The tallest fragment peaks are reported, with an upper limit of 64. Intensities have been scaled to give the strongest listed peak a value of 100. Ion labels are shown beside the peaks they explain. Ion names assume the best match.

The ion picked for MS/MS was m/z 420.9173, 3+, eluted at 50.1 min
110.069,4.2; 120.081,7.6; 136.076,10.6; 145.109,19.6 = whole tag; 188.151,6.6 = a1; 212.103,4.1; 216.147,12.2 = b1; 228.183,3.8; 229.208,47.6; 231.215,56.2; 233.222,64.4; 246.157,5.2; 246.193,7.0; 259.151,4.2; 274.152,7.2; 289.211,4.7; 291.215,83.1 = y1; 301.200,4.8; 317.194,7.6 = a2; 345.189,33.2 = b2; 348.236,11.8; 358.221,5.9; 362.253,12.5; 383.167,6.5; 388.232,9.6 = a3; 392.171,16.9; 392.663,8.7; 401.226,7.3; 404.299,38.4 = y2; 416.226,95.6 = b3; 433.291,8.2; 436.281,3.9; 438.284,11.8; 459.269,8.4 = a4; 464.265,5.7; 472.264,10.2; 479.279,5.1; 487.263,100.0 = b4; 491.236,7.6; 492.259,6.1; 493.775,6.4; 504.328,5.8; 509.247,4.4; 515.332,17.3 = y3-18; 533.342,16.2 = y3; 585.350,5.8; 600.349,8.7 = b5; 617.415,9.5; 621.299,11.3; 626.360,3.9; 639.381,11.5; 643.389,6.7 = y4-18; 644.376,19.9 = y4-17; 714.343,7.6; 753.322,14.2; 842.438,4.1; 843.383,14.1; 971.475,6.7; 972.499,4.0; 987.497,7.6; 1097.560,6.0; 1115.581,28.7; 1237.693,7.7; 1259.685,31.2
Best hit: [iTRAQ4plex]-AEAALQELK[iTRAQ4plex]
How sure: 0.99
Chemical formula: C50[13C]6H97N13[15N]2O17; Explained intensity: 47%; Cleavages seen: 8 of 8; Protein: Periplasmic protein (pspE, A0A1D3IZM9); Taxon: Neisseria gonorrhoeae

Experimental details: The sample was prepared from Neisseria gonorrhoeae. The study compares the whole-cell proteomes of three extended-spectrum cephalosporin-resistant Neisseria gonorrhoeae clinical isolates with the susceptible reference strain ATCC 49226 to explore resistance mechanisms. All four strains were labelled with iTRAQ 4plex, mixed, and fractionated by high-pH reversed-phase chromatography before low-pH nano-LC-MS/MS. Recorded for this sample: material: cells; medium: GC agar; time: 20 h growth; extract: whole-cell lysate, tryptic peptides; itraq channels: reference strain ATCC 49226 (114) and three cephalosporin-resistant clinical isolates (115, 116, 117). The sample was digested using trypsin. Which instrument? Q Exactive.